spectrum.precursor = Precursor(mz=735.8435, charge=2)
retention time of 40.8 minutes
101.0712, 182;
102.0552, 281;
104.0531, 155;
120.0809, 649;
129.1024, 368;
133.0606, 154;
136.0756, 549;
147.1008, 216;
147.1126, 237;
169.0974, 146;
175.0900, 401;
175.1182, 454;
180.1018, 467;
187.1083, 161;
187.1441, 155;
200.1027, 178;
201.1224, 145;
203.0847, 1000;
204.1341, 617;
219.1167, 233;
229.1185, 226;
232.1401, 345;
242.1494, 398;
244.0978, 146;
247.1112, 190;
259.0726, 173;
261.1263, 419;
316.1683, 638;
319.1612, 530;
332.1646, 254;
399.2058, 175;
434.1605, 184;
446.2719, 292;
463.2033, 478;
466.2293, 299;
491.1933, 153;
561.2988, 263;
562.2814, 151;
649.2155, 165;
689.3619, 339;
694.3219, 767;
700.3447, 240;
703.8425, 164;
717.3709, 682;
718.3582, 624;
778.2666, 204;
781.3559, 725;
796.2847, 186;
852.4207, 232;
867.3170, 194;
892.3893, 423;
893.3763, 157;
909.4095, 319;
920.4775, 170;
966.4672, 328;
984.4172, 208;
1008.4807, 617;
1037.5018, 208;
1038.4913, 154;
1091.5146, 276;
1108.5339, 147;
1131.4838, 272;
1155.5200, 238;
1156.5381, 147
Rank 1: MAIM[Oxidation]VQSPMFDGK - near certain
Modified residues: oxidation on M4
Chemical formula: C63H103N15O19S3
Calculated monoisotopic mass: 1469.6717 Da
Precursor error: +0.5 ppm
Matched intensity: 53%
Bond coverage: 10 of 12
From protein: Poly [ADP-ribose] polymerase 1 (PARP1, P09874)
Protein positions: 35-47
Peak identities:
203.0847,b2
694.3219,y6
781.3559,y7
120.0809,immonium F
316.1683,b3
1008.4807,y9
204.1341,y2
319.1612,y3
463.2033,b4
892.3893,y8-NH3
261.1263,int. IM[Oxidation]
175.0900,a2
129.1024,y1-H2O
909.4095,y8
466.2293,y4
1091.5146,y10-CH4SO
332.1646,int. AIM[Oxidation]
1155.5200,y10
147.1126,y1
219.1167,int. M[Oxidation]V-CO
247.1112,int. M[Oxidation]V
101.0712,immonium Q
399.2058,b4-CH4SO
703.8425,p-CH4SO²⁺
187.1083,y2-NH3
104.0531,immonium M
491.1933,int. PMFD

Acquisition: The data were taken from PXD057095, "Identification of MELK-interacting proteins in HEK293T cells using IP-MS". The sample was sourced from Homo sapiens. Experimental condition: strain: HEK293T; material: cell lysate; extract: anti-FLAG immunoprecipitate, 3×FLAG peptide eluate; time: 48 h after transfection. Digest: trypsin. Spectra were recorded on Q Exactive HF using HCD fragmentation.